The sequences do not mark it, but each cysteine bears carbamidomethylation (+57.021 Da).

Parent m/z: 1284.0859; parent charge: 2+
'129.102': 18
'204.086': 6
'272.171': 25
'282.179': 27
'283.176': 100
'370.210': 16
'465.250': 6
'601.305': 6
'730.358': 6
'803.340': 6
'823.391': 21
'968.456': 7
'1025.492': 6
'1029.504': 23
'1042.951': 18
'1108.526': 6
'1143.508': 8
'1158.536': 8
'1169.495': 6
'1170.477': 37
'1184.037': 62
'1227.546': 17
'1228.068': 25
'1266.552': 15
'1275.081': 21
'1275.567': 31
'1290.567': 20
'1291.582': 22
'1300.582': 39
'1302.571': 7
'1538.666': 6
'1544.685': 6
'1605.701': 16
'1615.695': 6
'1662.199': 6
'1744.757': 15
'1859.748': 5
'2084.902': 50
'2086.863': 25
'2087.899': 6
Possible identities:
- (ac)-ASPGKPGADEAQEEEGELEGGSAGPR | 90%
Elemental formula: C104H163N31O45
Theoretical neutral mass: 2566.1419 Da
Mass error: +6.0 ppm
Intensity explained: 59%
Cleavages seen: 11 of 25
Source protein: EF-hand calcium-binding domain-containing protein 4A (CRACR2B, Q8N4Y2)
Measured neutral mass: 2566.157 Da
Order not shown by the fragments: P3-K5, P6-D9, Q12-E14, G16-L18, G20-G24, P25-R26
Fragment assignments:
- 283.176: internal PGK
- 1184.037: y24^2
- 2084.902: y21
- 1275.567: precursor-NH3^2
- 272.171: y2
- 1029.504: y11
- 1275.081: precursor-H2O^2
- 823.391: b9
- 1042.951: y21^2
- 1227.546: y25^2
- 370.210: internal SPGK
- 1744.757: y17
- 1158.536: y12
- 1615.695: y16
- 1538.666: b15
- 601.305: y7
- 1544.685: y15
- 730.358: y8
- 465.250: b5-H2O

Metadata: Sampled organism(s): Homo sapiens. The proteins underwent trypsin digestion. Fragmentation = HCD.